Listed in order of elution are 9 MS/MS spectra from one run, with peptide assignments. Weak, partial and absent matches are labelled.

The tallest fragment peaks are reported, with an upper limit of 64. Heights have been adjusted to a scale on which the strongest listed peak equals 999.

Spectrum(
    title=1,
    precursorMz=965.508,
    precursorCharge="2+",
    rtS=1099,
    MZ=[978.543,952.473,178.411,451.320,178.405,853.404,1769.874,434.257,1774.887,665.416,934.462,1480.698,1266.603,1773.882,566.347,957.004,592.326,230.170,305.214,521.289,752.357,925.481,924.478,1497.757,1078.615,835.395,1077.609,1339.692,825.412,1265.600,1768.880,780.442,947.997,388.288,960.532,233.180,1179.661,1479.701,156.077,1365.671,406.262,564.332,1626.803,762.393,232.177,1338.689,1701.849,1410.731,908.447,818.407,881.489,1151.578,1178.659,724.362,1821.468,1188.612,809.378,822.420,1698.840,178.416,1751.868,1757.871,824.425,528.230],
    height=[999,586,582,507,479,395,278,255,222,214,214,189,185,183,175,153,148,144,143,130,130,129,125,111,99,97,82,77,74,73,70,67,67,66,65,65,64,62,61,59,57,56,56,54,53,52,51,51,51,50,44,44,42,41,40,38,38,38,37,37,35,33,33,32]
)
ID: [+304.2071]-ESAC[+57.0215]TVPTDVDK[+304.2071] (high, 99%)
Modified residues: a TMTpro tag on the N-terminus, carbamidomethylation on C4 and a TMTpro tag on K12; Source protein: Inorganic pyrophosphatase (PPA1, Q15181); Peptide ends: one end was not made by the enzyme
Matched peaks: 305.214 = intact tag | 406.262 = a1 | 434.257 = b1 | 451.320 = y1 | 521.289 = b2 | 528.230 = internal PTDVD | 564.332 = a3 | 566.347 = y2 | 592.326 = b3 | 665.416 = y3 | 724.362 = a4 | 752.357 = b4 | 780.442 = y4 | 825.412 = a5 | 835.395 = b5-H2O | 853.404 = b5 | 881.489 = y5 | 924.478 = a6 | 925.481 = a6 isotope | 934.462 = b6-H2O | 952.473 = b6 | 960.532 = y6-H2O | 978.543 = y6 | 1077.609 = y7 | 1078.615 = y7 isotope | 1178.659 = y8 | 1265.600 = b9 | 1338.689 = y9 | 1339.692 = y9 isotope | 1479.701 = b11

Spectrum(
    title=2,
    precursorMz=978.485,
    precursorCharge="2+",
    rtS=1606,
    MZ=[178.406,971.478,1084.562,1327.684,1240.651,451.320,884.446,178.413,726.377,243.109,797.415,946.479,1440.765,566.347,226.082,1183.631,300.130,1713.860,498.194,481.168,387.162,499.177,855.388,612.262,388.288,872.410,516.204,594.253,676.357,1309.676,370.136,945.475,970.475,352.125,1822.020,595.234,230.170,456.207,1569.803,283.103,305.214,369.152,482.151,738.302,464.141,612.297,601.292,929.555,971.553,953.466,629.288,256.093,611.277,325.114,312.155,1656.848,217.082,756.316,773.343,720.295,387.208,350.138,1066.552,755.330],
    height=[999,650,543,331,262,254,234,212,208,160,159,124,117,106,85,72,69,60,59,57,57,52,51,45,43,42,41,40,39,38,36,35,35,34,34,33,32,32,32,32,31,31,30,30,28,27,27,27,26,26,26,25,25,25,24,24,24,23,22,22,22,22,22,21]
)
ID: NQGSELSGVISSAC[+57.0215]DK[+304.2071] (high, 99%)
Modified residues: carbamidomethylation on C14 and a TMTpro tag on K16; Source protein: Mitotic checkpoint serine/threonine-protein kinase BUB1 (BUB1, O43683)
Matched peaks: 217.082 = internal SE | 226.082 = b2-NH3 | 243.109 = b2 | 283.103 = b3-NH3 | 300.130 = b3 | 305.214 = intact tag | 369.152 = b4-H2O | 370.136 = b4-NH3 | 387.162 = b4 | 451.320 = y1 | 498.194 = b5-H2O | 499.177 = b5-NH3 | 516.204 = b5 | 566.347 = y2 | 601.292 = a6 | 611.277 = b6-H2O | 612.262 = b6-NH3 | 629.288 = b6 | 726.377 = y3 | 755.330 = b8-H2O | 756.316 = b8-NH3 | 773.343 = b8 | 797.415 = y4 | 855.388 = b9-NH3 | 872.410 = b9 | 884.446 = y5 | 953.466 = y6-H2O | 971.478 = y6 | 1066.552 = y7-H2O | 1084.562 = y7 | 1183.631 = y8 | 1240.651 = y9 | 1309.676 = y10-H2O | 1327.684 = y10 | 1440.765 = y11 | 1569.803 = y12 | 1656.848 = y13 | 1713.860 = y14

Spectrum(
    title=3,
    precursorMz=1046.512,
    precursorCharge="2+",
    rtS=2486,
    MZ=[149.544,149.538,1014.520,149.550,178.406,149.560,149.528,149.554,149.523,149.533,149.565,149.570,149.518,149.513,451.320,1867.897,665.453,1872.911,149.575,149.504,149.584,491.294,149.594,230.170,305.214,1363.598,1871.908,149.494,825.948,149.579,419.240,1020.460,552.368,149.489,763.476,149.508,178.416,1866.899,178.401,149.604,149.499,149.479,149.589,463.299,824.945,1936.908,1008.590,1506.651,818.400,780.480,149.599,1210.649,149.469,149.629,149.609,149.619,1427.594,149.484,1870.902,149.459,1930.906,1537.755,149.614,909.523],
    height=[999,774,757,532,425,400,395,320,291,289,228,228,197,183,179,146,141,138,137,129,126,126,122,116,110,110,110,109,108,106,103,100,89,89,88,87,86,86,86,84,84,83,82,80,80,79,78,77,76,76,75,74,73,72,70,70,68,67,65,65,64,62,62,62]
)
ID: [+304.2071]-WM[+15.9949]EDSDVEDLTK[+304.2071] (fairly high, 90%)
Modified residues: a TMTpro tag on the N-terminus, oxidation on M2 and a TMTpro tag on K12; Source protein: Legumain (LGMN, Q99538); Peptide ends: one end was not made by the enzyme
Matched peaks: 305.214 = intact tag | 451.320 = y1 | 463.299 = a1 | 491.294 = b1 | 552.368 = y2 | 665.453 = y3 | 780.480 = y4 | 818.400 = b4-CH4SO | 909.523 = y5 | 1008.590 = y6 | 1014.520 = precursor-CH4SO++ | 1020.460 = b6-CH4SO | 1210.649 = y8 | 1363.598 = b9-CH4SO | 1427.594 = b9 | 1537.755 = y11-CH4SO

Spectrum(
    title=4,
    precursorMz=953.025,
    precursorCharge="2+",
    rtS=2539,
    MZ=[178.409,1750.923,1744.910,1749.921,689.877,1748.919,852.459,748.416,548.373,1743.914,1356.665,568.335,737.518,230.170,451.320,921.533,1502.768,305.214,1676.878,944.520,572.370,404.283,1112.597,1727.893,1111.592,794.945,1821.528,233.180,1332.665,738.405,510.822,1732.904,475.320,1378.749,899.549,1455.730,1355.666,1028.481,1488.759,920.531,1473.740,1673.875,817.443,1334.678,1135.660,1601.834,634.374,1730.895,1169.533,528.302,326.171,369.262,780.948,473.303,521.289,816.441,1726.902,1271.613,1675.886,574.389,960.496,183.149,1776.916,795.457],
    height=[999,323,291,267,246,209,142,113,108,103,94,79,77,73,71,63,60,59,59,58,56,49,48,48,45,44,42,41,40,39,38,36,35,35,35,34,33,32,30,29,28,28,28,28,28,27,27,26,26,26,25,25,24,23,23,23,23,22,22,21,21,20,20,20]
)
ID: [+304.2071]-VAVGELTDEDVK[+304.2071] + a sodium ion in place of a proton (+21.982 Da) (site open) (low, 40%)
Matched peaks: 305.214 = intact tag | 404.283 = b1 | 451.320 = y1 | 475.320 = b2 | 574.389 = b3 | 816.441 = y4 | 944.520 = precursor-NH3++ | 1355.666 = b10

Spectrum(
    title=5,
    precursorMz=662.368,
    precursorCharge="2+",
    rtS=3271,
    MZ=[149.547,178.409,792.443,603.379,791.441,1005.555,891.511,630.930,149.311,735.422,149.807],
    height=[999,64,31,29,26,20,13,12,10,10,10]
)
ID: [+304.2071]-NLAMGVNLTS (low, 60%)
Matched peaks: 603.379 = b3 | 791.441 = b5

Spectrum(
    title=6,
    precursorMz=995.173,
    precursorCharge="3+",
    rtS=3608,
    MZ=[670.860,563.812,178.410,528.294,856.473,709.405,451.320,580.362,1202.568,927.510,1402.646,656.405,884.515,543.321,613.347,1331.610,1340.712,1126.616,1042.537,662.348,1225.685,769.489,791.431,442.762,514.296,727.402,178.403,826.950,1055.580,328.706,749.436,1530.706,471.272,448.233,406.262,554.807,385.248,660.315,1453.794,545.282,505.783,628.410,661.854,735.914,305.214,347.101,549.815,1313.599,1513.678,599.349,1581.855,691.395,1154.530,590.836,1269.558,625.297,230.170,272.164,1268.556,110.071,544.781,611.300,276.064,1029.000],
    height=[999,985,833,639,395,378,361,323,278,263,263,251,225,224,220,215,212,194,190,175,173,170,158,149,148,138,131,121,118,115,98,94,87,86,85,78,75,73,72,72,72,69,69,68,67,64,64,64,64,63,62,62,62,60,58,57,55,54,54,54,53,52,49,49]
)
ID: [+304.2071]-THILDGNAVDLQAEC[+57.0215]DAFEEK[+304.2071] (high, 99%)
Modified residues: a TMTpro tag on the N-terminus, carbamidomethylation on C15 and a TMTpro tag on K21; Source protein: Glucosamine-6-phosphate deaminase 1 (GNPDA1, P46926); Peptide ends: one end was not made by the enzyme
Matched peaks: 110.071 = imm H | 272.164 = b2++ | 276.064 = internal C[+57.0215]D | 305.214 = intact tag | 328.706 = b3++ | 347.101 = internal C[+57.0215]DA | 385.248 = b4++ | 406.262 = b1 | 442.762 = b5++ | 451.320 = y1 | 471.272 = b6++ | 528.294 = b7++ | 543.321 = b2 | 554.807 = b8-H2O++ | 563.812 = b8++ | 580.362 = y2 | 613.347 = b9++ | 628.410 = a3 | 656.405 = b3 | 661.854 = b10-H2O++ | 662.348 = b10-NH3++ | 670.860 = b10++ | 691.395 = y3-H2O | 709.405 = y3 | 727.402 = b11++ | 769.489 = b4 | 791.431 = b12++ | 826.950 = b13++ | 856.473 = y4 | 884.515 = b5 | 927.510 = y5 | 1029.000 = b16++ | 1042.537 = y6 | 1055.580 = b7 | 1126.616 = b8 | 1202.568 = y7 | 1225.685 = b9 | 1313.599 = y8-H2O | 1331.610 = y8 | 1340.712 = b10 | 1402.646 = y9 | 1453.794 = b11 | 1513.678 = y10-NH3 | 1530.706 = y10 | 1581.855 = b12

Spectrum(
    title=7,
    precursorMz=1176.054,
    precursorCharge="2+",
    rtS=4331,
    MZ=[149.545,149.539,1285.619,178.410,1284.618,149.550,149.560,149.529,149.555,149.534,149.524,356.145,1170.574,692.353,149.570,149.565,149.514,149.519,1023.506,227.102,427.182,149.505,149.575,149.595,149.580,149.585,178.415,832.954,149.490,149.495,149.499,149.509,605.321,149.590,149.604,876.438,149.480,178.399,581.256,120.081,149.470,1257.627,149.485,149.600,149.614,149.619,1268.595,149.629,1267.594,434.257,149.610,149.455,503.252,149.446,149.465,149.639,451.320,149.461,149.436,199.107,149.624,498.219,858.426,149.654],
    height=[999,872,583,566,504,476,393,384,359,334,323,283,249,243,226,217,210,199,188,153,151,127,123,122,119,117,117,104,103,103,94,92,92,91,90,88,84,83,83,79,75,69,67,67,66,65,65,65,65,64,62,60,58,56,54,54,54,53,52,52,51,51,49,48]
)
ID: [+304.2071]-EGNSPSFFNPEEAATVTSY (fairly high, 85%)
Modified residues: a TMTpro tag on the N-terminus; Source protein: Helicase MOV-10 (MOV10, Q9HCE1); Peptide ends: one end was not made by the enzyme
Matched peaks: 120.081 = imm F | 434.257 = b1 | 605.321 = b3 | 692.353 = b4 | 858.426 = b6-H2O | 876.438 = b6 | 1023.506 = b7 | 1170.574 = b8 | 1267.594 = b9-NH3 | 1268.595 = b9-NH3 isotope | 1284.618 = b9 | 1285.619 = b9 isotope

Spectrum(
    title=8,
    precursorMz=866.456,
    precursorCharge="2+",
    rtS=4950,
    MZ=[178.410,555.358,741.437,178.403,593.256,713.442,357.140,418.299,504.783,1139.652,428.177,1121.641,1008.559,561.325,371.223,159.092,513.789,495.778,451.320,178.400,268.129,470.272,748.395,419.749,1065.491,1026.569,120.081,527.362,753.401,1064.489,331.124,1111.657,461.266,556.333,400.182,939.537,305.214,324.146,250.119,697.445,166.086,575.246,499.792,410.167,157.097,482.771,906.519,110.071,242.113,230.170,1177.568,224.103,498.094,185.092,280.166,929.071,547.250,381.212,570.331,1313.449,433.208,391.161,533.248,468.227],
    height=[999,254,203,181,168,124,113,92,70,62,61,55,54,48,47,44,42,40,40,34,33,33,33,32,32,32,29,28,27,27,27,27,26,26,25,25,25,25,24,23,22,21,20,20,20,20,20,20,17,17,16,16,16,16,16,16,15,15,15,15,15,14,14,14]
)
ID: [+304.2071]-LHWPTSLPSGDAF (high, 99%)
Modified residues: a TMTpro tag on the N-terminus; Source protein: Ceramide transfer protein (CERT1, Q9Y5P4); Peptide ends: one end was not made by the enzyme
Matched peaks: 110.071 = imm H | 120.081 = imm F | 159.092 = imm W | 166.086 = y1 | 224.103 = internal PSG-H2O | 242.113 = internal PSG | 305.214 = intact tag | 331.124 = internal SGDA | 357.140 = internal PSGD | 391.161 = y4-H2O | 418.299 = b1 | 428.177 = internal PSGDA | 504.783 = b6-H2O++ | 513.789 = b6++ | 527.362 = a2 | 555.358 = b2 | 561.325 = b7-H2O++ | 570.331 = b7++ | 575.246 = y6-H2O | 593.256 = y6 | 713.442 = a3 | 741.437 = b3 | 748.395 = b11++ | 939.537 = b5 | 1008.559 = b6-H2O | 1026.569 = b6 | 1111.657 = a7 | 1121.641 = b7-H2O | 1139.652 = b7

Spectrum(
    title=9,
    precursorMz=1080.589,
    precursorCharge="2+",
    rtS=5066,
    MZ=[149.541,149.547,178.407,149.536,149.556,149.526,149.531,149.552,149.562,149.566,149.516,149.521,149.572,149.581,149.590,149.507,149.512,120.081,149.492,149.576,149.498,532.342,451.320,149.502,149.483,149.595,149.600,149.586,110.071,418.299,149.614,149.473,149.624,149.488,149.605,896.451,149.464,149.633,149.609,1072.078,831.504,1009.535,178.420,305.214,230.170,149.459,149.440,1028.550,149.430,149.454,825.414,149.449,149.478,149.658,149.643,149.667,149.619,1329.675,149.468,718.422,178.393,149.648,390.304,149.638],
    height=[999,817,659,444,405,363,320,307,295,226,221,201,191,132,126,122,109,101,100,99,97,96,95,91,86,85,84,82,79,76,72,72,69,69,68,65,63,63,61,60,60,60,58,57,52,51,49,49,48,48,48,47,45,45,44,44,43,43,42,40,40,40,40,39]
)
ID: [+304.2071]-LNWLSVDFNNW[+15.9949]K[+304.2071] (very low, 35%)
Matched peaks: 120.081 = imm F | 305.214 = intact tag | 390.304 = a1 | 418.299 = b1 | 451.320 = y1 | 532.342 = b2 | 718.422 = b3 | 831.504 = b4 | 1028.550 = y5 | 1072.078 = precursor-NH3++ | 1329.675 = y8

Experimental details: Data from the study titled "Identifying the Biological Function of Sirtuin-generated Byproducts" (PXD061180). The sample analysed here came from Homo sapiens. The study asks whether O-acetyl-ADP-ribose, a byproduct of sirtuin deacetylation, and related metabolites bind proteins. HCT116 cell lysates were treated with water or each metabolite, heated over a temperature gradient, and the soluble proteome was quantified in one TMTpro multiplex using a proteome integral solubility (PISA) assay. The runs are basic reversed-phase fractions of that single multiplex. The sample: strain: HCT116; material: cell lysate; extract: soluble fraction after 48-58 °C heat gradient; multiplexed treatments: water control, O-acetyl-ADP-ribose, ADP-ribose, nicotinamide, NAD, AMP (1 mM each). Protein cleavage by trypsin. Tandem mass spectra were obtained on Orbitrap Fusion Lumos by means of HCD fragmentation.